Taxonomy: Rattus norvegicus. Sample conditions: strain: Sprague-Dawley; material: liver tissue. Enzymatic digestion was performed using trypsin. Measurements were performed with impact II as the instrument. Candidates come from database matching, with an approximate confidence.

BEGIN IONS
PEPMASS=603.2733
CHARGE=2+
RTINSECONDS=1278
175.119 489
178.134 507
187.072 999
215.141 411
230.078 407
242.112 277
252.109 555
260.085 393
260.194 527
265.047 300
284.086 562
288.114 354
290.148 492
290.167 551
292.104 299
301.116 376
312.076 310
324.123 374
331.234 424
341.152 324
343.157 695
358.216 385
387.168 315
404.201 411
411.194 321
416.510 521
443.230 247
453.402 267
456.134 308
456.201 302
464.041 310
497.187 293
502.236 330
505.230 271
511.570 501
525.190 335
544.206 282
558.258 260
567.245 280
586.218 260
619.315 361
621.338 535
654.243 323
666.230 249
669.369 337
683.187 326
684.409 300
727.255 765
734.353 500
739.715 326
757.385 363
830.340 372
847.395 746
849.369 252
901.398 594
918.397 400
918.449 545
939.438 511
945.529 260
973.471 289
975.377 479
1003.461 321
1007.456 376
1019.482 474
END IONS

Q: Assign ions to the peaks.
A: 187.072 b2; 847.395 y7; 901.398 y8-NH3; 290.148 y2; 175.119 y1; 1019.482 y9; 288.114 b3; 341.152 b4-H2O; 387.168 y3-NH3; 505.230 y4

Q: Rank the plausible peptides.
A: DATANDITNDR (prob. 98%)

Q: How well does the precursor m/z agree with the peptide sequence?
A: The m/z calculates to 603.2733, so the error is 0.0 ppm.

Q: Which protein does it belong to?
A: Protein disulfide-isomerase A4 (Pdia4, P38659), residues 582 to 592.

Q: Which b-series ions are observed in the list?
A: b2 and b3.

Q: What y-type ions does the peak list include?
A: y1, y2, y4, y7 and y9.